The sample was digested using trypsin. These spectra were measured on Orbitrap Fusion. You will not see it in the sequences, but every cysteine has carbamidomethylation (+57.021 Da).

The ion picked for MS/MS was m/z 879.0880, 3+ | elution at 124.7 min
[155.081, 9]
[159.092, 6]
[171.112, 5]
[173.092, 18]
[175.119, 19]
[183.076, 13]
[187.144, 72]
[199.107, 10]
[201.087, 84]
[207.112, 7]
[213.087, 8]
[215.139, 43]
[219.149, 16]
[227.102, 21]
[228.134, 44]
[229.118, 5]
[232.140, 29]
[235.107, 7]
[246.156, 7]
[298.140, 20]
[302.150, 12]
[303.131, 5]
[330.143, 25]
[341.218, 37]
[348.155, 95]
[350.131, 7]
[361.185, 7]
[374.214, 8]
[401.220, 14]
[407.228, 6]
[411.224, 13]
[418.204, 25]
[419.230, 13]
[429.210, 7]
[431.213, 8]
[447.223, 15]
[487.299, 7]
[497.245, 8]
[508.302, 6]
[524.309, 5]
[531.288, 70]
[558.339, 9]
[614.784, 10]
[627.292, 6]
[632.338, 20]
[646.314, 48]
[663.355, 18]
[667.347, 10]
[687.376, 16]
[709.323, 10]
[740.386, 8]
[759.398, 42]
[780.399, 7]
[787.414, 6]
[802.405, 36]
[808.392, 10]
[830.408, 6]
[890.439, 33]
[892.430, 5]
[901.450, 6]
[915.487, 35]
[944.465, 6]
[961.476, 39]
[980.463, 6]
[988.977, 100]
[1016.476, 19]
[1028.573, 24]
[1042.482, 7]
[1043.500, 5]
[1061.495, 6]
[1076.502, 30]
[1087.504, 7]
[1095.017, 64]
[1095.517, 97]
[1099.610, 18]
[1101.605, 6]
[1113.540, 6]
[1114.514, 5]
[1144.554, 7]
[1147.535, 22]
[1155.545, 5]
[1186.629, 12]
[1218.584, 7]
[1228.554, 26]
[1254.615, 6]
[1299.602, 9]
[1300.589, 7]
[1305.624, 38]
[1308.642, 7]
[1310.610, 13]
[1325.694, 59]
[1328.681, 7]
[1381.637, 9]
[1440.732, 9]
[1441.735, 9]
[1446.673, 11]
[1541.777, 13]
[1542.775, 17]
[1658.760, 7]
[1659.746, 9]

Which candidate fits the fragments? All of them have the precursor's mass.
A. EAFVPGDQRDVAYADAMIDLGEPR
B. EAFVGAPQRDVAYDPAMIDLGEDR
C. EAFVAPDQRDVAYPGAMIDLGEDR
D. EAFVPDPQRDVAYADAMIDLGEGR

Option D, EAFVPDPQRDVAYADAMIDLGEGR.

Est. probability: 99%
What each peak is: 171.112 = internal VA, 173.092 = a2, 175.119 = y1, 183.076 = b2-H2O, 201.087 = b2, 207.112 = internal AY-CO, 213.087 = internal PD, 229.118 = internal ID, 232.140 = y2, 235.107 = internal AY, 330.143 = b3-H2O, 348.155 = b3, 361.185 = y3, 418.204 = y4, 419.230 = a4, 429.210 = b4-H2O, 447.223 = b4, 497.245 = internal DPQR, 531.288 = y5, 646.314 = y6, 667.347 = internal PQRDVA, 709.323 = internal PDPQRD, 759.398 = y7, 890.439 = y8, 961.476 = y9, 980.463 = y18-NH3++, 988.977 = y18++, 1076.502 = y10, 1095.017 = y20++, 1095.517 = y20++ iso1, 1144.554 = y21++, 1147.535 = y11, 1155.545 = b10, 1254.615 = b11, 1310.610 = y12, 1381.637 = y13